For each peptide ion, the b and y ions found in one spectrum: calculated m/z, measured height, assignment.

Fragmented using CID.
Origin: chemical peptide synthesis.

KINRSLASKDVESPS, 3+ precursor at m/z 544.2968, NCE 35
203.1026 = 1700 "y2"
290.1347 = 500 "y3"
356.7269 = 300 "b6^2+"
392.2454 = 300 "b7^2+"
435.7614 = 100 "b8^2+"
460.2220 = 200 "y9^2+"
499.8089 = 800 "b9^2+"
512.3303 = 500 "b4"
516.7640 = 300 "y10^2+"
518.2457 = 400 "y5"
557.3224 = 400 "b10^2+"
606.8566 = 300 "b11^2+"
633.2726 = 100 "y6"
671.3779 = 1700 "b12^2+"
695.3521 = 800 "y13^2+"
712.4464 = 200 "b6"
714.8939 = 10000 "b13^2+"
751.8941 = 2900 "y14^2+"
783.4835 = 200 "b7"
848.3996 = 200 "y8"
919.4367 = 200 "y9"

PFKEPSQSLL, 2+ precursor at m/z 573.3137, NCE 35
245.1284 = 1100 "b2"
332.2180 = 200 "y3"
343.6790 = 300 "b6^2+"
373.2234 = 800 "b3"
407.7083 = 400 "b7^2+"
451.2531 = 900 "y8^2+"
460.2766 = 500 "y4"
502.2660 = 2400 "b4"
507.7664 = 10000 "b9^2+"
524.7873 = 100 "y9^2+"
547.3086 = 100 "y5"
599.3188 = 200 "b5"
644.3614 = 1899 "y6"
686.3508 = 200 "b6"
773.4039 = 600 "y7"
814.4094 = 1100 "b7"
901.4414 = 2900 "b8"
1014.5255 = 100 "b9"
1048.5674 = 600 "y9"

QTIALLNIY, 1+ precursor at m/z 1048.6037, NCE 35
527.3188 = 755 "b5"
635.3763 = 566 "y5"
640.4028 = 1698 "b6"
706.4134 = 566 "y6"
754.4457 = 3584 "b7"
819.4974 = 378 "y7"
867.5298 = 10000 "b8"

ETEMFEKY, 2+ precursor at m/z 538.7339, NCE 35
182.0812 = 3301 "y1"
231.0975 = 2000 "b2"
293.6472 = 500 "y4^2+"
310.1761 = 6201 "y2"
359.1674 = 200 "y5^2+"
360.1401 = 1000 "b3"
423.6888 = 400 "y6^2+"
439.2187 = 7998 "y3"
448.1969 = 1100 "b7^2+"
474.2126 = 1000 "y7^2+"
491.1806 = 800 "b4"
586.2871 = 10000 "y4"
638.2490 = 800 "b5"
717.3276 = 3401 "y5"
767.2916 = 2000 "b6"
846.3702 = 5601 "y6"
895.3866 = 2700 "b7"

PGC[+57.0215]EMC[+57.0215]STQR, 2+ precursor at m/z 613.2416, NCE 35
175.1190 = 300 "y1"
303.1775 = 700 "y2"
315.1122 = 2200 "b3"
404.2252 = 1400 "y3"
444.1548 = 3501 "b4"
456.1891 = 200 "y7^2+"
491.2572 = 4600 "y4"
536.2045 = 4199 "y8^2+"
564.7151 = 1500 "y9^2+"
575.1953 = 2600 "b5"
651.2879 = 9102 "y5"
735.2259 = 1700 "b6"
782.3284 = 10000 "y6"
822.2579 = 400 "b7"
911.3710 = 5498 "y7"
923.3056 = 200 "b8"
1051.3641 = 800 "b9"
1071.4016 = 3000 "y8"
1128.4231 = 4299 "y9"

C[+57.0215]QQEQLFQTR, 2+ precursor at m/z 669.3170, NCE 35
276.1666 = 2322 "y2"
289.0965 = 2500 "b2"
404.2252 = 5894 "y3"
417.1551 = 1786 "b3"
525.2723 = 357 "y8^2+"
546.1977 = 1786 "b4"
551.2936 = 10000 "y4"
589.3016 = 357 "y9^2+"
664.3777 = 3035 "y5"
787.3403 = 2856 "b6"
792.4363 = 5000 "y6"
921.4789 = 5000 "y7"
934.4088 = 2856 "b7"
1049.5375 = 6787 "y8"
1062.4673 = 1964 "b8"
1163.5150 = 893 "b9"

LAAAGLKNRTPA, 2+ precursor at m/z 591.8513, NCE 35
185.1284 = 800 "b2"
187.1077 = 1100 "y2"
256.1656 = 1300 "b3"
288.1554 = 500 "y3"
313.2052 = 600 "b7^2+"
327.2027 = 400 "b4"
343.7008 = 300 "y6^2+"
384.2242 = 1300 "b5"
400.2429 = 300 "y7^2+"
428.7536 = 1801 "y8^2+"
444.2565 = 1000 "y4"
448.2773 = 1400 "b9^2+"
464.2722 = 4099 "y9^2+"
497.3082 = 1300 "b6"
498.8011 = 4399 "b10^2+"
499.7907 = 10000 "y10^2+"
535.3093 = 3899 "y11^2+"
547.3275 = 900 "b11^2+"
558.2994 = 5298 "y5"
625.4032 = 300 "b7"
686.3944 = 5898 "y6"
739.4461 = 400 "b8"
799.4785 = 1801 "y7"
856.4999 = 5400 "y8"
895.5472 = 900 "b9"
927.5370 = 1600 "y9"
996.5949 = 2700 "b10"
998.5742 = 1300 "y10"
1069.6113 = 100 "y11"

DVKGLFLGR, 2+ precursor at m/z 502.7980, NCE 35
215.1026 = 200 "b2"
232.1404 = 200 "y2"
343.1976 = 200 "b3"
345.2245 = 500 "y3"
387.2314 = 800 "b7^2+"
395.7503 = 8999 "y7^2+"
400.2191 = 300 "b4"
445.2845 = 10000 "y8^2+"
492.2929 = 1600 "y4"
513.3031 = 400 "b5"
605.3770 = 800 "y5"
660.3715 = 200 "b6"
662.3984 = 7402 "y6"
773.4556 = 200 "b7"
790.4934 = 1000 "y7"

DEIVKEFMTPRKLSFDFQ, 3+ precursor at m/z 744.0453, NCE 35
245.0768 = 1600 "b2"
294.1448 = 1600 "y2"
357.6871 = 200 "b6^2+"
358.1609 = 1801 "b3"
457.2293 = 900 "b4"
496.7415 = 600 "b8^2+"
520.7798 = 200 "y8^2+"
547.2653 = 300 "b9^2+"
556.2402 = 300 "y4"
569.3062 = 200 "y9^2+"
585.3243 = 400 "b5"
619.8300 = 600 "y10^2+"
643.2722 = 300 "y5"
685.3503 = 200 "y11^2+"
714.3668 = 900 "b6"
737.8898 = 200 "b12^2+"
756.3563 = 200 "y6"
758.8845 = 1801 "y12^2+"
794.4318 = 1200 "b13^2+"
823.4058 = 3799 "y13^2+"
837.9478 = 1000 "b14^2+"
861.4352 = 700 "b7"
884.4512 = 300 "y7"
887.4532 = 7598 "y14^2+"
911.4820 = 2500 "b15^2+"
936.9875 = 8398 "y15^2+"
968.9955 = 9800 "b16^2+"
992.4758 = 1400 "b8"
993.5295 = 2900 "y16^2+"
1040.5524 = 200 "y8"
1042.5297 = 10000 "b17^2+"
1058.0508 = 400 "y17^2+"
1093.5234 = 700 "b9"
1137.6051 = 400 "y9"
1238.6528 = 100 "y10"

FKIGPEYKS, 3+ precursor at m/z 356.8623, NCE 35
272.1681 = 500 "b5^2+"
276.1707 = 1801 "b2"
312.1554 = 2800 "y5^2+"
336.6894 = 1000 "b6^2+"
340.6661 = 400 "y6^2+"
389.2547 = 300 "b3"
397.2082 = 7700 "y3"
446.2762 = 800 "b4"
461.2556 = 10000 "y8^2+"
482.2686 = 300 "b8^2+"
526.2507 = 700 "y4"
623.3035 = 500 "y5"
680.3250 = 500 "y6"

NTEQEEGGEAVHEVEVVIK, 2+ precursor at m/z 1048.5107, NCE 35
345.1405 = 200 "b3"
359.2653 = 1100 "y3"
458.3337 = 2300 "y4"
473.1991 = 400 "b4"
526.3110 = 100 "y9^2+"
587.3763 = 1899 "y5"
602.2416 = 1000 "b5"
626.3508 = 100 "y11^2+"
654.8615 = 200 "y12^2+"
683.3723 = 500 "y13^2+"
686.4447 = 2000 "y6"
705.7921 = 100 "b13^2+"
731.2842 = 800 "b6"
747.8936 = 900 "y14^2+"
755.3262 = 500 "b14^2+"
788.3057 = 1000 "b7"
812.4149 = 1500 "y15^2+"
815.4873 = 2700 "y7"
819.8475 = 1000 "b15^2+"
845.3271 = 500 "b8"
869.3818 = 2700 "b16^2+"
876.4442 = 2500 "y16^2+"
918.9160 = 1200 "b17^2+"
940.9655 = 1899 "y17^2+"
952.5462 = 10000 "y8"
974.3698 = 1801 "b9"
975.4580 = 1899 "b18^2+"
991.4893 = 2400 "y18^2+"
1051.6146 = 300 "y9"
1122.6517 = 5298 "y10"
1144.4753 = 1400 "b11"
1251.6943 = 2000 "y11"
1281.5342 = 2200 "b12"
1308.7158 = 3101 "y12"
1365.7373 = 8101 "y13"
1410.5768 = 2300 "b13"
1494.7799 = 3401 "y14"
1509.6453 = 2200 "b14"
1623.8224 = 1899 "y15"
1638.6877 = 3000 "b15"
1737.7562 = 2400 "b16"
1751.8810 = 500 "y16"
1836.8246 = 2500 "b17"
1949.9087 = 900 "b18"

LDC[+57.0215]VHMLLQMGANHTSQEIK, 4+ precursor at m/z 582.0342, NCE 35
229.1183 = 500 "b2"
260.1969 = 600 "y2"
378.6620 = 200 "b6^2+"
389.2395 = 300 "y3"
405.8644 = 200 "y11^3+"
421.7220 = 1200 "y7^2+"
435.2040 = 900 "b7^2+"
448.5506 = 400 "y12^3+"
478.7434 = 400 "y8^2+"
486.2453 = 700 "y13^3+"
488.2173 = 200 "b4"
491.7461 = 1300 "b8^2+"
514.2620 = 400 "y9^2+"
517.2980 = 100 "y4"
523.9399 = 100 "y14^3+"
540.9196 = 200 "b14^3+"
542.7727 = 4500 "y10^2+"
555.7754 = 1300 "b9^2+"
567.6201 = 600 "y15^3+"
604.3301 = 300 "y5"
608.2930 = 4700 "y11^2+"
613.3065 = 1000 "y16^3+"
621.2956 = 700 "b10^2+"
625.2762 = 500 "b5"
646.2991 = 2200 "b17^3+"
649.8063 = 100 "b11^2+"
672.3223 = 2800 "y12^2+"
685.3249 = 200 "b12^2+"
689.3132 = 400 "b18^3+"
699.6728 = 10000 "y18^3+"
705.3777 = 400 "y6"
727.0079 = 300 "b19^3+"
728.8643 = 2300 "y13^2+"
738.0151 = 7700 "y19^3+"
742.3464 = 100 "b13^2+"
756.3168 = 500 "b6"
785.4063 = 700 "y14^2+"
810.8758 = 200 "b14^2+"
842.4366 = 200 "y7"
850.9266 = 600 "y15^2+"
869.4008 = 1100 "b7"
904.9156 = 200 "b16^2+"
919.4560 = 500 "y16^2+"
956.4796 = 200 "y8"
968.9449 = 300 "b17^2+"
982.4849 = 600 "b8"
1033.4663 = 200 "b18^2+"
1084.5382 = 100 "y10"
1110.5435 = 200 "b9"

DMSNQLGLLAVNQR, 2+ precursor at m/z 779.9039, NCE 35
247.0747 = 202 "b2"
303.1775 = 505 "y2"
417.2205 = 7778 "y3"
448.1497 = 303 "b4"
516.2889 = 5254 "y4"
576.2083 = 1010 "b5"
587.3260 = 10000 "y5"
613.3542 = 808 "y11^2+"
656.8702 = 2122 "y12^2+"
689.2923 = 3132 "b6"
700.4100 = 5454 "y6"
722.3904 = 606 "y13^2+"
746.3138 = 1313 "b7"
813.4941 = 1616 "y7"
859.3978 = 2424 "b8"
870.5156 = 6665 "y8"
972.4819 = 4041 "b9"
983.5997 = 2222 "y9"
1043.5190 = 2930 "b10"
1111.6582 = 606 "y10"
1142.5874 = 4646 "b11"
1225.7012 = 202 "y11"
1256.6304 = 606 "b12"
1312.7332 = 101 "y12"
1384.6890 = 606 "b13"